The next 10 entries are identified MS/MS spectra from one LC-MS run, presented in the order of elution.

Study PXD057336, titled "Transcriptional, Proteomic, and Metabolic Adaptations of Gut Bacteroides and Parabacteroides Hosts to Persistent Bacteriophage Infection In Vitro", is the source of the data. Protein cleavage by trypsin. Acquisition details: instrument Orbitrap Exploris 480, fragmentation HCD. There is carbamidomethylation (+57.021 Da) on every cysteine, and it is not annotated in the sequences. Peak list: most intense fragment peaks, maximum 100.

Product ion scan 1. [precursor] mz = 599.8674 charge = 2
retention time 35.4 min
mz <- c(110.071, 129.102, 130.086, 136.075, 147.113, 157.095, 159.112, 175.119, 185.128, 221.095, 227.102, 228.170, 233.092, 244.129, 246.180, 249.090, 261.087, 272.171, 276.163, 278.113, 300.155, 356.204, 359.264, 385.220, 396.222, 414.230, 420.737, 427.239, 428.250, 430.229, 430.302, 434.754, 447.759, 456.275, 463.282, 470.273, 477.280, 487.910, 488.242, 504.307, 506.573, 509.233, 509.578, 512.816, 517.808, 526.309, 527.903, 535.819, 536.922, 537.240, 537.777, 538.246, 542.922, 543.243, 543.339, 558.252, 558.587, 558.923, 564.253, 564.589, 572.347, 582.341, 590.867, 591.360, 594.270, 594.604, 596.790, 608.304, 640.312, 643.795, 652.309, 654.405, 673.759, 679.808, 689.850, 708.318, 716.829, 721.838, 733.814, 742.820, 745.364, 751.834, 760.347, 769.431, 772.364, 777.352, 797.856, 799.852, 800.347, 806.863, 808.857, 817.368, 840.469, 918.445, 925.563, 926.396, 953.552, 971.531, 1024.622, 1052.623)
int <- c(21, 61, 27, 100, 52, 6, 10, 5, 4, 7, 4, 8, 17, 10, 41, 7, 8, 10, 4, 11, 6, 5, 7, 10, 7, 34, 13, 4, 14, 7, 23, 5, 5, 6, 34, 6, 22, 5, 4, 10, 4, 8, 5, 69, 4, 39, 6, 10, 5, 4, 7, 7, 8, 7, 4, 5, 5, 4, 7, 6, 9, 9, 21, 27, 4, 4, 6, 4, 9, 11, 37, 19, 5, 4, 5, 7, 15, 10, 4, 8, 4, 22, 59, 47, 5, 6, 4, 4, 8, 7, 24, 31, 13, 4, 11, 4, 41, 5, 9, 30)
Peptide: RAQAVKDALVK
Probability: 99%
Fragment assignments: 129.102 = y1-H2O | 130.086 = y1-NH3 | 147.113 = y1 | 228.170 = y2-H2O | 246.180 = y2 | 300.155 = internal-DAL | 356.204 = b3 | 359.264 = y3 | 385.220 = b7++ | 420.737 = b8++ | 427.239 = b4 | 428.250 = internal-KDAL | 430.302 = y4 | 477.280 = b9++ | 512.816 = y10-H2O++ | 517.808 = b10-H2O++ | 526.309 = b5 | 590.867 = parent-H2O++ | 654.405 = b6 | 769.431 = b7 | 840.469 = b8 | 925.563 = a9 | 953.552 = b9 | 1024.622 = y10-H2O | 1052.623 = b10

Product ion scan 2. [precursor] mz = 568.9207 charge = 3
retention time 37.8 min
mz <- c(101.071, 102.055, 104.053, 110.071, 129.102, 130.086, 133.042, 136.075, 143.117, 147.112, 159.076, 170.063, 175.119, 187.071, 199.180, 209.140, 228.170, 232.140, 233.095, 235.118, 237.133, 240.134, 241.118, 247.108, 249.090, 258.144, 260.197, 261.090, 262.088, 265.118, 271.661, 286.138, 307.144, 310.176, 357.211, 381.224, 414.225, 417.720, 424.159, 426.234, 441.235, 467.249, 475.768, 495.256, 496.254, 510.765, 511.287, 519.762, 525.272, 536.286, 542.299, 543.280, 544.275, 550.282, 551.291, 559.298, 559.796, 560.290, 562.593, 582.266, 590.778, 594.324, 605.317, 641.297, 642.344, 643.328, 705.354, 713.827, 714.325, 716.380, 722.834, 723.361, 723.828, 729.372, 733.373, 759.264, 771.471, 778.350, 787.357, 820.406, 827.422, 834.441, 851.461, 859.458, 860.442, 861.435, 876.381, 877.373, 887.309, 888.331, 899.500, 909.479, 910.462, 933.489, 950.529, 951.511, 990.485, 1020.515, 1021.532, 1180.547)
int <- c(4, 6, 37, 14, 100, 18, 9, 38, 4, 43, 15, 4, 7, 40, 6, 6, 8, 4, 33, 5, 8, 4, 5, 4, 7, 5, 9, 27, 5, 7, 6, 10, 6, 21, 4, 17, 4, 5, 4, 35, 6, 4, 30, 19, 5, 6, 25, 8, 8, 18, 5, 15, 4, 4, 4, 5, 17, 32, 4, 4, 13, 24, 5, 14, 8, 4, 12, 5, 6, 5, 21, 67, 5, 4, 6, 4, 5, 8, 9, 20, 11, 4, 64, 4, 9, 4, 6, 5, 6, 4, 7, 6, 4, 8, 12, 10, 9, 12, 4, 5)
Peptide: MEYTCSLSQSHPHK
Probability: 99%
Fragment assignments: 101.071 = immonium Q | 102.055 = immonium E | 104.053 = immonium M | 110.071 = immonium H | 129.102 = y1-H2O | 130.086 = y1-NH3 | 133.042 = immonium C(cam) | 136.075 = immonium Y | 147.112 = y1 | 233.095 = a2 | 261.090 = b2 | 381.224 = y3 | 467.249 = y8++ | 510.765 = y9++ | 582.266 = y10-NH3++ | 590.778 = y10++ | 605.317 = y5 | 641.297 = y11++ | 713.827 = y12-H2O++ | 714.325 = y12-NH3++ | 722.834 = y12++ | 733.373 = y6 | 778.350 = y13-H2O++ | 787.357 = y13++ | 820.406 = y7 | 933.489 = y8 | 1020.515 = y9 | 1180.547 = y10
Apparently also in the isolation window: DAVKEVGQYK (2+, m/z 568.80): 187.071 = b2 | 286.138 = b3 | 310.176 = y2 | 495.256 = y4 | 543.280 = b5 | 594.324 = y5 | 642.344 = b6 | 723.361 = y6 | 827.422 = b8 | 851.461 = y7 | 950.529 = y8 | 990.485 = b9

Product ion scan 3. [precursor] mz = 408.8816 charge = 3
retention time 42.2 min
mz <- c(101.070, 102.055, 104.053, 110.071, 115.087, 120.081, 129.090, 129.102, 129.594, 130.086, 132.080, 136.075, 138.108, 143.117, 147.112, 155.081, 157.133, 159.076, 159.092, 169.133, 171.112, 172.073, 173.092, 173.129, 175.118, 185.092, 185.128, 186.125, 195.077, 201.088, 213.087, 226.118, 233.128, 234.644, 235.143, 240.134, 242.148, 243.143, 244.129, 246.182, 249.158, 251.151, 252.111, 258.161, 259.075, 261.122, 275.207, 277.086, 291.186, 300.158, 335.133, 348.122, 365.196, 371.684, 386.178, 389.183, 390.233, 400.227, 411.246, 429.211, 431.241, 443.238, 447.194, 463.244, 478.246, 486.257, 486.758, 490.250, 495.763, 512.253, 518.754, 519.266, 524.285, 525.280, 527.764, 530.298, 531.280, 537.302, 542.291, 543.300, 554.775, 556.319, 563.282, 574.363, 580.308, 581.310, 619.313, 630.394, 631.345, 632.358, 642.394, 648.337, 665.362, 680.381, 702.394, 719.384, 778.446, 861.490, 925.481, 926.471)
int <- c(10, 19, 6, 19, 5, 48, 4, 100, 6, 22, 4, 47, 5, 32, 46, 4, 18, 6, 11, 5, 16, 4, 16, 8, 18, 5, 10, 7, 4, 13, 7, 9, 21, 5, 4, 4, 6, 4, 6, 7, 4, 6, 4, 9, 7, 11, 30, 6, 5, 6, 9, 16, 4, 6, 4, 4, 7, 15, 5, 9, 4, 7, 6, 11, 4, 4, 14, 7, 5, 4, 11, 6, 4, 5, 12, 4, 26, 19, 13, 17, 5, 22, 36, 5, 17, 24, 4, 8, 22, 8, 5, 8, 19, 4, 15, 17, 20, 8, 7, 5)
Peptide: VAEM(ox)IQFDKK
Probability: 99%
Fragment assignments: 101.070 = immonium Q | 102.055 = immonium E | 104.053 = immonium M | 120.081 = immonium F | 129.102 = y1-H2O | 129.594 = y2-NH3++ | 130.086 = y1-NH3 | 138.108 = y2++ | 143.117 = a2 | 147.112 = y1 | 171.112 = b2 | 275.207 = y2 | 300.158 = b3 | 348.122 = internal-AEM(ox) | 389.183 = internal-M(ox)IQ | 390.233 = y3 | 431.241 = y7-CH4SO++ | 447.194 = b4 | 463.244 = y7++ | 495.763 = y8-CH4SO++ | 518.754 = y8-H2O++ | 527.764 = y8++ | 537.302 = y4 | 554.775 = y9-NH3++ | 563.282 = y9++ | 648.337 = y5-NH3 | 665.362 = y5 | 778.446 = y6 | 925.481 = y7

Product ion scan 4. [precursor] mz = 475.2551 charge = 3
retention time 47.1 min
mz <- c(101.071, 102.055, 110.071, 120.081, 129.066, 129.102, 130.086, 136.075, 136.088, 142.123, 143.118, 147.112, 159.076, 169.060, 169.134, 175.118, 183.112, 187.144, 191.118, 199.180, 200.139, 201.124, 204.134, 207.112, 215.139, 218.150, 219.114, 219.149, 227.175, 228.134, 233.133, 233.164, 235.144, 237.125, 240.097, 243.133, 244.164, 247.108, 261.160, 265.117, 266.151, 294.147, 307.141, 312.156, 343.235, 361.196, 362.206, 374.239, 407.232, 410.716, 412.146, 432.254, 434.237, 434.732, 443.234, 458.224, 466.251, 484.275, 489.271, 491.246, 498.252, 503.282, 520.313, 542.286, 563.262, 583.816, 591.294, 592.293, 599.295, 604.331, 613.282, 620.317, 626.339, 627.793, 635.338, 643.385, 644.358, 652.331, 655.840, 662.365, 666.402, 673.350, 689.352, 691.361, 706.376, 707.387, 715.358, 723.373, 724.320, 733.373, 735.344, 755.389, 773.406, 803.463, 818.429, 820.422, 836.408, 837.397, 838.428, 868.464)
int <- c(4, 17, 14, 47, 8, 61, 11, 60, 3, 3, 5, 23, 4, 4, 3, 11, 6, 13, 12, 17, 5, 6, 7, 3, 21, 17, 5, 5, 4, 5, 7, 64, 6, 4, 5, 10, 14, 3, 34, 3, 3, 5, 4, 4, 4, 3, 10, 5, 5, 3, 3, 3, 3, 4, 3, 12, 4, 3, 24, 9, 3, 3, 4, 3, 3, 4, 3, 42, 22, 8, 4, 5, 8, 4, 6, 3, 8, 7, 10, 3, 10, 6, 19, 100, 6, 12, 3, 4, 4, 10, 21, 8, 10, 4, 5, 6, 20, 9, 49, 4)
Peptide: IIDDVLEHGKER
Probability: 90%
Fragment assignments: 102.055 = immonium E | 110.071 = immonium H | 175.118 = y1 | 199.180 = a2 | 227.175 = b2 | 432.254 = y3 | 434.732 = y7++ | 484.275 = y8++ | 489.271 = y4 | 599.295 = y10++ | 626.339 = y5 | 655.840 = y11++ | 755.389 = y6 | 868.464 = y7

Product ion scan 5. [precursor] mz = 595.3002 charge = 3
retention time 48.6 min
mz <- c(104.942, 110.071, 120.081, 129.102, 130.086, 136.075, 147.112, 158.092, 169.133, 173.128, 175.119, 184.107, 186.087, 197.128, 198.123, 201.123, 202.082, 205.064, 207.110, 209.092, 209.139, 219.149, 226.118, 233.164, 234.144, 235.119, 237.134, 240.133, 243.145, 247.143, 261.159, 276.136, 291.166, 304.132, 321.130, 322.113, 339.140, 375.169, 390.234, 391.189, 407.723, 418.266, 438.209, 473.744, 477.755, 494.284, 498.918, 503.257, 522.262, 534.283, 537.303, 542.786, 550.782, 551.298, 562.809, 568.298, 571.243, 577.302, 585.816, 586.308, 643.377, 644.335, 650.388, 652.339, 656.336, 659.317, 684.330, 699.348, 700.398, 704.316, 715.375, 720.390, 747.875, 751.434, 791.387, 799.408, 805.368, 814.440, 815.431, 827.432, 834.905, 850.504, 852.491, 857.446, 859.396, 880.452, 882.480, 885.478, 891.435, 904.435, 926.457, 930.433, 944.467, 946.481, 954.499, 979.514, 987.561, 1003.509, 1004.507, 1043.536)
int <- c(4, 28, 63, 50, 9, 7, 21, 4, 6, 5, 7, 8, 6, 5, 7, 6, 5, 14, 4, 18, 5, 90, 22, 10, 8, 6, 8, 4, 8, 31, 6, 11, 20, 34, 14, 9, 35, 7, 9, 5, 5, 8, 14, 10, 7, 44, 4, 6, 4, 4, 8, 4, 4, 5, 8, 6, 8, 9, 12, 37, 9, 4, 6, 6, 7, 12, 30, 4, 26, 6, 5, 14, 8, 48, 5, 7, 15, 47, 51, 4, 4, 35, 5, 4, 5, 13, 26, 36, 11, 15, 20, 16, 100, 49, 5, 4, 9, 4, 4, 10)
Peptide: RPDDSLPVVTNEQGEK
Probability: 90%
Fragment assignments: 129.102 = y1-H2O | 130.086 = y1-NH3 | 147.112 = y1 | 237.134 = b2-NH3 | 391.189 = b7++ | 550.782 = y10++ | 571.243 = b5 | 656.336 = a6 | 684.330 = b6 | 699.348 = y13-H2O++ | 704.316 = y6 | 805.368 = y7 | 880.452 = b8 | 904.435 = y8 | 979.514 = b9 | 1003.509 = y9 | 1004.507 = y9 M+1
Apparently also in the isolation window: SNHVTLFVGSK (2+, m/z 594.82): 202.082 = b2 | 234.144 = y2 | 291.166 = y3 | 339.140 = b3 | 390.234 = y4 | 438.209 = b4 | 537.303 = y5 | 650.388 = y6 | 652.339 = b6 | 751.434 = y7 | 799.408 = b7 | 850.504 = y8 | 987.561 = y9

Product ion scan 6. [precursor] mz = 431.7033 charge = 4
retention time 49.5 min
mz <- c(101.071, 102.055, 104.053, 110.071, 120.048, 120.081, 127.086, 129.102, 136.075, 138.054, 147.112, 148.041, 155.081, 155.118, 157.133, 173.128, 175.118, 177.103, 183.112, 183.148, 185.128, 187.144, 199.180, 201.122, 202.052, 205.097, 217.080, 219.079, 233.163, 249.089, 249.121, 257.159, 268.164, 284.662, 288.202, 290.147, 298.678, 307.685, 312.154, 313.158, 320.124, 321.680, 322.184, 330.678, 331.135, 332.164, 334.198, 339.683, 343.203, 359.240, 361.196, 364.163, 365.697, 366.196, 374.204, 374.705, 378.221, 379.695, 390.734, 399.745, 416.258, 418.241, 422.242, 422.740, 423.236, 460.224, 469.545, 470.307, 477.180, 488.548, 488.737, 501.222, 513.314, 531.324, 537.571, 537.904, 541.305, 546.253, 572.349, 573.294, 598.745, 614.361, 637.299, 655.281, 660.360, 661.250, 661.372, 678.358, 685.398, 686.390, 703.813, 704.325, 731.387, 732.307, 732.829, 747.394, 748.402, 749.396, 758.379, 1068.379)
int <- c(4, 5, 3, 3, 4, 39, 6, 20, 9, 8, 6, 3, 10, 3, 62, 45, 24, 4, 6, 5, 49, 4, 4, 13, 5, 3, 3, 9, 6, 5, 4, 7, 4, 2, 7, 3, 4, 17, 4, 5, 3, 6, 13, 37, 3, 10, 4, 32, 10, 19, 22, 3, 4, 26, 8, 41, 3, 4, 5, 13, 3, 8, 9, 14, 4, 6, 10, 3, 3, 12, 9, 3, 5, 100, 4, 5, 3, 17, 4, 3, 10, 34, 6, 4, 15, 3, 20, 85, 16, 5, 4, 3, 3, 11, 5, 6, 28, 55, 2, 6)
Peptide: IFGPIKDYECHCGK
Probability: 90%
Fragment assignments: 102.055 = immonium E | 110.071 = immonium H | 120.081 = immonium F | 129.102 = y1-H2O | 136.075 = immonium Y | 147.112 = y1 | 233.163 = a2 | 331.135 = y5++ | 364.163 = y3 | 469.545 = y11+++ | 477.180 = y7++ | 488.548 = y12+++ | 501.222 = y4 | 537.571 = y13+++ | 537.904 = y13+++ M+1 | 598.745 = y9++ | 655.281 = y10++ | 661.250 = y5 | 703.813 = y11++ | 1068.379 = y8

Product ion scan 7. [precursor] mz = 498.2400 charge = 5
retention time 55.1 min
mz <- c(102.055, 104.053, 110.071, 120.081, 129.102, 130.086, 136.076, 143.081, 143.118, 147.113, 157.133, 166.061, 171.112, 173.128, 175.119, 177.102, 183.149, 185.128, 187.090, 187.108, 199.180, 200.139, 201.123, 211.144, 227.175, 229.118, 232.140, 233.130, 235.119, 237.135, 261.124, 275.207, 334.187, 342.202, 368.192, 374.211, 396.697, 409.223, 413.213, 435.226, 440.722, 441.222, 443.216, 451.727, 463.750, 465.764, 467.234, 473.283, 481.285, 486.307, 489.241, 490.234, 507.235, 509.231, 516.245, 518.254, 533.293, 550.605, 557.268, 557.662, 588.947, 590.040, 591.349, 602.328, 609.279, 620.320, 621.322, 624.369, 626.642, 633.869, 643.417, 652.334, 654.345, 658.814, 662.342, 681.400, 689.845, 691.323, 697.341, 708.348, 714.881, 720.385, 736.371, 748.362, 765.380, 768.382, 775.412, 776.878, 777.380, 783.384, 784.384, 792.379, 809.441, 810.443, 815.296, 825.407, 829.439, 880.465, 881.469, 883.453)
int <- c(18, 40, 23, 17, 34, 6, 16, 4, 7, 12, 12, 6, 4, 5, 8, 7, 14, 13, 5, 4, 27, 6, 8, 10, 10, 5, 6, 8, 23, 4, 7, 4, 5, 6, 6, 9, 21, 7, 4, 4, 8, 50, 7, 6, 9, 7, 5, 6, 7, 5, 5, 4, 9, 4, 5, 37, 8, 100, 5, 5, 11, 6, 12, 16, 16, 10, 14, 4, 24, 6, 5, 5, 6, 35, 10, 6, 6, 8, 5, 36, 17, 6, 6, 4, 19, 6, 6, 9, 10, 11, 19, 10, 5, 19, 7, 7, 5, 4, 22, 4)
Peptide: MMDTHDTNLPEKAVELEEEKK
Probability: 90%
Fragment assignments: 102.055 = immonium E | 104.053 = immonium M | 110.071 = immonium H | 129.102 = y1-H2O | 130.086 = y1-NH3 | 147.113 = y1 | 275.207 = y2 | 533.293 = y4 | 609.279 = b16+++ | 662.342 = y5 | 714.881 = y12++ | 775.412 = y6 | 792.379 = b14++

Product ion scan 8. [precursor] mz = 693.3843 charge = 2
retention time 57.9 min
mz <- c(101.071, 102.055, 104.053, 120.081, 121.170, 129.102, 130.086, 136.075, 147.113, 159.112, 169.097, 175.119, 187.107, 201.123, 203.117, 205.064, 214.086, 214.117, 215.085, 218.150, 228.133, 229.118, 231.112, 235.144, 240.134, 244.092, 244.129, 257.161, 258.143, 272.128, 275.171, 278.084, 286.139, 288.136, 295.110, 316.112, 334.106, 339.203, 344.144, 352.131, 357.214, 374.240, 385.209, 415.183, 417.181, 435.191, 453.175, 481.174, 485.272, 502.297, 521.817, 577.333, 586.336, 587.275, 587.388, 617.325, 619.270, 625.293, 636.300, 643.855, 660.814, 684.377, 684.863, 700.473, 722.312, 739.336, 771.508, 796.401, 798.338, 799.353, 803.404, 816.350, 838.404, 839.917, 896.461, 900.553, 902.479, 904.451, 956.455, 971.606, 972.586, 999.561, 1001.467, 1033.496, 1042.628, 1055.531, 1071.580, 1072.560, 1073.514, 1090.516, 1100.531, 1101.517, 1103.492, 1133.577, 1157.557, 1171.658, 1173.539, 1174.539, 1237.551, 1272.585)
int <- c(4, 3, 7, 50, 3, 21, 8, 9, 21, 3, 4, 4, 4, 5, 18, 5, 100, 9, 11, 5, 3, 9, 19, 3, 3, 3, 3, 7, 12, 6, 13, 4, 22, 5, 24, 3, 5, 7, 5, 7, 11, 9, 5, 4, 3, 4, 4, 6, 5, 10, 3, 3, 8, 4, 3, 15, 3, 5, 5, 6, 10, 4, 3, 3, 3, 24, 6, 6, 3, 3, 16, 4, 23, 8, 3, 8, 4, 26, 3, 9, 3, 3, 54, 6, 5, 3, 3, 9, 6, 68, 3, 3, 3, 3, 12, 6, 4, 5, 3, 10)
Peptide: VDEAAEALKQIAK
Probability: 90%
Fragment assignments: 101.071 = immonium Q | 102.055 = immonium E | 129.102 = y1-H2O | 130.086 = y1-NH3 | 147.113 = y1 | 187.107 = a2 | 201.123 = y2-NH3 | 218.150 = y2 | 344.144 = b3 | 415.183 = b4 | 521.817 = y10++ | 577.333 = y11-H2O++ | 586.336 = y11++ | 587.388 = y5 | 643.855 = y12++ | 684.377 = parent-H2O++ | 684.863 = parent-NH3++ | 700.473 = y6 | 771.508 = y7 | 900.553 = y8 | 1042.628 = y10 | 1055.531 = b10 | 1171.658 = y11
Apparently also in the isolation window: FM(ox)GETWDQVQK (2+, m/z 692.81): 275.171 = y2 | 295.110 = b2 | 352.131 = b3 | 374.240 = y3 | 481.174 = b4 | 502.297 = y4 | 617.325 = y5 | 803.404 = y6 | 904.451 = y7 | 1033.496 = y8 | 1090.516 = y9 | 1237.551 = y10

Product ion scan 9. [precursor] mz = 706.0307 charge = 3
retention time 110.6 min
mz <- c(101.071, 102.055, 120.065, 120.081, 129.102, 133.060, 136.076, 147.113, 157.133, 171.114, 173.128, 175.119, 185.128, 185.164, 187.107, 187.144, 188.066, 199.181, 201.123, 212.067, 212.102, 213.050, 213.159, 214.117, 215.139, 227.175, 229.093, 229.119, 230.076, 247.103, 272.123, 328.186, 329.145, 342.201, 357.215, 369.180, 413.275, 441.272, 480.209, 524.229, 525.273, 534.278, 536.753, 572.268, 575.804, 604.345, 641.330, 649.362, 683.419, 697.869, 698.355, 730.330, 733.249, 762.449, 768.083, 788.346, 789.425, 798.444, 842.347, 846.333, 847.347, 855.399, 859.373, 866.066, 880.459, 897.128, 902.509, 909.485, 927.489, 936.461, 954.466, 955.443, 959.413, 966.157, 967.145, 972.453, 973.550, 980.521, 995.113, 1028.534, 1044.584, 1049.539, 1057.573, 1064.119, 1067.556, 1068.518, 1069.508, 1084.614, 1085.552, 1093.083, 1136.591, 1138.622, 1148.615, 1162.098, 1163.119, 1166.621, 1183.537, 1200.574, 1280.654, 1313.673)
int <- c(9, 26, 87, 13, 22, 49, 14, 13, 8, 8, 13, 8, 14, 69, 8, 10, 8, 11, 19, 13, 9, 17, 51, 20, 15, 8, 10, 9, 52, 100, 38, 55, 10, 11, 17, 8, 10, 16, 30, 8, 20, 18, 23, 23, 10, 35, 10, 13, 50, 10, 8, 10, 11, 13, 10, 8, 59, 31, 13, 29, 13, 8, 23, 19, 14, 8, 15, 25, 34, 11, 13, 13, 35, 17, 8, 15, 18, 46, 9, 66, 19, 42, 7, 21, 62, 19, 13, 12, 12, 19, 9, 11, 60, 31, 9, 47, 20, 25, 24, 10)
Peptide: ECQEADIIIAALGQPNFVK
Probability: 90%
Fragment assignments: 101.071 = immonium Q | 102.055 = a1 | 120.081 = immonium F | 129.102 = y1-H2O | 147.113 = y1 | 604.345 = y5 | 733.249 = b6 | 789.425 = y7 | 846.333 = b7 | 902.509 = y8 | 959.413 = b8 | 973.550 = y9 | 1044.584 = y10
Apparently also in the isolation window: VLDLIAHM(ox)ASVNN (2+, m/z 706.87): 133.060 = y1 | 213.159 = b2 | 247.103 = y2 | 328.186 = b3 | 441.272 = b4 | 762.449 = b7 | 859.373 = y8 | 909.485 = b8 | 972.453 = y9 | 980.521 = b9 | 1067.556 = b10 | 1166.621 = b11 | 1200.574 = y11

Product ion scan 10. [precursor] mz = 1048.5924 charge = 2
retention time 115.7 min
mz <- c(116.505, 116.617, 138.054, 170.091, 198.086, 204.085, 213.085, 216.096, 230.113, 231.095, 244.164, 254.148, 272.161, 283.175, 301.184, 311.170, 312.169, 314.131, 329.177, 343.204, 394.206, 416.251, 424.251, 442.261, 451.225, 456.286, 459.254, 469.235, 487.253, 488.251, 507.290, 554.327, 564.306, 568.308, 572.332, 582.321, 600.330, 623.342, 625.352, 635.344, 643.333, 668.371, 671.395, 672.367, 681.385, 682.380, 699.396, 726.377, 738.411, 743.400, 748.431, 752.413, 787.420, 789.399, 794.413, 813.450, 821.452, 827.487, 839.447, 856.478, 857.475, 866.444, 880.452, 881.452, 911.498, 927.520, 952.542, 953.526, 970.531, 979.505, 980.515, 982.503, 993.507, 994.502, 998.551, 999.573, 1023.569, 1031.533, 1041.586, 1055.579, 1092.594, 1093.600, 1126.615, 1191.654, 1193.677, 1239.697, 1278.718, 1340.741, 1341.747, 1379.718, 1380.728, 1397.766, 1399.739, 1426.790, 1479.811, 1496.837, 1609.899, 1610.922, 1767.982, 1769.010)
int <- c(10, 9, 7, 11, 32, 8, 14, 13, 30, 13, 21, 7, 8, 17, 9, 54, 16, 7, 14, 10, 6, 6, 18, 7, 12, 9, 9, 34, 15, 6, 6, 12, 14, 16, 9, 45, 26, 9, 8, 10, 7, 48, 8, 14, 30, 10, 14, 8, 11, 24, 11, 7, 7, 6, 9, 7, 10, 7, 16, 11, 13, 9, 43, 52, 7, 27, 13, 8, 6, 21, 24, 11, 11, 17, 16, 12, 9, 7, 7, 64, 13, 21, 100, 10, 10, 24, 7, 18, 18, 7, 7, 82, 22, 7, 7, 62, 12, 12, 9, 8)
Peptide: GSAIGTIVGTIAGAAIANAATAPK
Probability: 99%
Fragment assignments: 198.086 = b3-H2O | 216.096 = b3 | 244.164 = y2 | 254.148 = internal-SAI-H2O | 272.161 = internal-SAI | 301.184 = a4 | 311.170 = b4-H2O | 329.177 = b4 | 416.251 = y4 | 459.254 = a6 | 469.235 = b6-H2O | 487.253 = b6 | 572.332 = a7 | 582.321 = b7-H2O | 600.330 = b7 | 672.367 = y7 | 681.385 = b8-H2O | 699.396 = b8 | 726.377 = y8-NH3 | 738.411 = b9-H2O | 743.400 = y8 | 839.447 = b10-H2O | 856.478 = y9 | 857.475 = b10 | 927.520 = y10 | 952.542 = b11-H2O | 998.551 = y11 | 1023.569 = b12-H2O | 1041.586 = b12 | 1055.579 = y12 | 1126.615 = y13 | 1239.697 = y14 | 1340.741 = y15 | 1341.747 = y15 M+1 | 1380.728 = y16-NH3 | 1397.766 = y16 | 1479.811 = y17-NH3 | 1496.837 = y17 | 1609.899 = b19 | 1767.982 = y20